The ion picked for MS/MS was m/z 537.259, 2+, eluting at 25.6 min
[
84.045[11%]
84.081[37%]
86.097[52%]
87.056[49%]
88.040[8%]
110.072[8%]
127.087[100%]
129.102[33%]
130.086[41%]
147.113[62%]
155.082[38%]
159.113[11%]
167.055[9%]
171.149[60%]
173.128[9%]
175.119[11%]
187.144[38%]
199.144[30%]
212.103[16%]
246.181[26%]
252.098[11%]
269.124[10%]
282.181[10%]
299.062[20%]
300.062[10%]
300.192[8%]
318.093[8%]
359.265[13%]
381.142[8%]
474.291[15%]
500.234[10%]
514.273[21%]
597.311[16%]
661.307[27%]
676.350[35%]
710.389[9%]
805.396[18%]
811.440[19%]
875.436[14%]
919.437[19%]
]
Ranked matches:
* GPNESDDLVK, probability 0.99
Monoisotopic mass: 1072.5037 Da | Protein: Glucose-6-phosphate 1-dehydrogenase (G6PD, A0A671XWC8) | Protein positions: 513-522 | Organism: Sparus aurata | Order not fixed by the main ion series: G1-P2, S5-D6
Peak identities: 84.045 = Imm-E-H2O, 84.081 = Imm-K-NH3, 86.097 = Imm-L/I, 87.056 = Imm-N, 88.040 = Imm-D, 127.087 = a2, 129.102 = y1-H2O, 130.086 = y1-NH3, 147.113 = y1, 155.082 = b2, 212.103 = PN internal, 246.181 = y2, 252.098 = b3-NH3, 269.124 = b3, 318.093 = SDD internal, 359.265 = y3, 381.142 = b4-NH3, 474.291 = y4, 500.234 = y9-NH3²⁺, 676.350 = y6, 805.396 = y7, 919.437 = y8
Further peaks fit a co-eluting peptide: VVTIM(+15.99)QNPR [z=2] - 175.119 = y1, 199.144 = b2, 300.192 = b3, 514.273 = y4, 661.307 = y5, 875.436 = y7

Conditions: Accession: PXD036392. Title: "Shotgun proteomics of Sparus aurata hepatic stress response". The sample under study is from Sparus aurata. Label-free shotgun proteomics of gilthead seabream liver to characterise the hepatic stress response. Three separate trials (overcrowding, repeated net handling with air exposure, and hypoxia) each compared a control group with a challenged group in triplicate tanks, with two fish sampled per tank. Digest: trypsin. Analysis was carried out on Q Exactive.